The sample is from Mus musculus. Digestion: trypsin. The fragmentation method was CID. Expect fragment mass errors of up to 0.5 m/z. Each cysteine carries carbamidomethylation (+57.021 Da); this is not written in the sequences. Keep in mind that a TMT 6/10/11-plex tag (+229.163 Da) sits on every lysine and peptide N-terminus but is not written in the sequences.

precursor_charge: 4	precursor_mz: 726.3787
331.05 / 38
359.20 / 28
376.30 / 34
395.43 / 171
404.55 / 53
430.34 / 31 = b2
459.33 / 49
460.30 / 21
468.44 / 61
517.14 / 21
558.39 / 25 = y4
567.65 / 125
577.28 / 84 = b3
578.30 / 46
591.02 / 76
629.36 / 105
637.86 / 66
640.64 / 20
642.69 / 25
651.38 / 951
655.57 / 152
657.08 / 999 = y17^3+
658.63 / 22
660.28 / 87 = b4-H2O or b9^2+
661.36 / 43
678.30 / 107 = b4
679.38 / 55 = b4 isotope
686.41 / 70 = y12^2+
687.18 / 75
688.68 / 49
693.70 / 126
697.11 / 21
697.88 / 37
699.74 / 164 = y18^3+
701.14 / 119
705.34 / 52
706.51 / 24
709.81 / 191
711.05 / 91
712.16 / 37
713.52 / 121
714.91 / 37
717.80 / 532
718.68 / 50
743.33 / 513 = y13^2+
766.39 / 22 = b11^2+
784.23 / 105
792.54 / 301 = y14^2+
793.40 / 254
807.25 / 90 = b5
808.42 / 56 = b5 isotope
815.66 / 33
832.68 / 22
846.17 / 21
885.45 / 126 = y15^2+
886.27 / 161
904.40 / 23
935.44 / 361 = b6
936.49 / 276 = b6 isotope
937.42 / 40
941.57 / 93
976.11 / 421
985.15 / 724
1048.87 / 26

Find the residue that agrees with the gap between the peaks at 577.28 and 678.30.
The gap comes to 101.02. The residue that fits is threonine (T), residue mass 101.05.

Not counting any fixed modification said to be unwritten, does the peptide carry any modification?
None.

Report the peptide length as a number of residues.
The peptide has 23 residues.

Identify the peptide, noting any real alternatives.
TVFTEQPTWVIDPIDGTTNFVHR (99%)

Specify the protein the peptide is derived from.
Inositol-1-monophosphatase (Impa1, Q924B0), residues 79 to 101.